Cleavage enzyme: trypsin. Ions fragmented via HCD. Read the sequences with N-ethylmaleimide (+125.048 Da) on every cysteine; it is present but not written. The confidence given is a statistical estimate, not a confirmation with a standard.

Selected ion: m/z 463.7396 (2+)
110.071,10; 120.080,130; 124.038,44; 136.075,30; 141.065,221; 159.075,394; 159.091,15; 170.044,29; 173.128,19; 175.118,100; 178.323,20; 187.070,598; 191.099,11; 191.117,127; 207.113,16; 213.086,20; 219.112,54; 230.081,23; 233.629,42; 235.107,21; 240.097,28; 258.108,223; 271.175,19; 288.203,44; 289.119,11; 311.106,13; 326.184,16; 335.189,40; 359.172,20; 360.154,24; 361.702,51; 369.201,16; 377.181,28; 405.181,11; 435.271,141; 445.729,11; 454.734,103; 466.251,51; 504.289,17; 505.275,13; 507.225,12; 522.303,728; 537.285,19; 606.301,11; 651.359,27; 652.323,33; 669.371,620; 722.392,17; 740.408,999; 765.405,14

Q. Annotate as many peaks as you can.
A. 740.408 y6, 522.303 y4, 669.371 y5, 187.070 b2, 159.075 a2, 258.108 b3, 435.271 y3, 120.080 imm. F, 191.117 internal AF-CO, 454.734 prec-H2O 2+, 175.118 y1, 219.112 internal AF, 361.702 y6-H2O 2+, 288.203 y2, 335.189 y5 2+, 377.181 a4, 240.097 b3-H2O, 651.359 y5-H2O, 235.107 internal FS, 271.175 y2-NH3, 722.392 y6-H2O, 504.289 y4-H2O, 326.184 y5-H2O 2+, 207.113 internal FS-CO, 505.275 y4-NH3, 405.181 b4

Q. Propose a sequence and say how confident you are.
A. {"GEAFSFLR": "99%"}

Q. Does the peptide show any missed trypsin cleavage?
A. The peptide contains none.

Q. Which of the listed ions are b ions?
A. b2, b3 and b4.

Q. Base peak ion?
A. m/z 740.408 is due to y6, that is, the last 6 residues (AFSFLR), charge 1+.